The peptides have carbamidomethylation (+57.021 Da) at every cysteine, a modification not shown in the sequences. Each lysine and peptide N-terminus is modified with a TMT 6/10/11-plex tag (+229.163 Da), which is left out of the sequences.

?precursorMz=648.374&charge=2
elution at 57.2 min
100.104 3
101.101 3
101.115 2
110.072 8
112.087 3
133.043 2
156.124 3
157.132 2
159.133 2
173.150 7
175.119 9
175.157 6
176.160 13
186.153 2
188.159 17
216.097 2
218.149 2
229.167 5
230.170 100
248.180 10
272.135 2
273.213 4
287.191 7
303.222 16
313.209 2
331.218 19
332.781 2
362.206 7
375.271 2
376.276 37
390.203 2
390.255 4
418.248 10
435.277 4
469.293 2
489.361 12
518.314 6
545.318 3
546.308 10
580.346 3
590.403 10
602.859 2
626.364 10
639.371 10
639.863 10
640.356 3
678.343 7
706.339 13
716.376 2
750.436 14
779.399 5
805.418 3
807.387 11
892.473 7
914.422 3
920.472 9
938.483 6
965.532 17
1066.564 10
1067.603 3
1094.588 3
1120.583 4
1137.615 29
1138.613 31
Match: TSQCTLK, 99%
Modifications: only the fixed ones | Formula: C49[13C]8H100N12[15N]2O17S | Theoretical neutral mass: 1294.7321 Da | Explained intensity: 56% | Bonds covered: 6 of 6 | Measured neutral mass: 1294.733 Da | Stretches of unproven order: none
Fragment matches:
- 376.276: y1
- 489.361: y2
- 590.403: y3
- 750.436: y4
- 965.532: y6
- 331.218: b1
- 418.248: b2
- 546.308: b3
- 706.339: b4
- 807.387: b5
- 920.472: b6
- 303.222: a1
- 390.255: a2
- 518.314: a3
- 678.343: a4
- 892.473: a6
- 639.371: p-H2O(2+)
- 639.863: p-NH3(2+)
- 133.043: imm(C(cam))
- 230.170: tag ion

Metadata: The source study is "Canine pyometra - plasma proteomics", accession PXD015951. Material from Canis lupus familiaris was analysed. Experimental condition: material: blood plasma. Enzyme used for proteolysis: trypsin. Data acquired on Q Exactive Plus.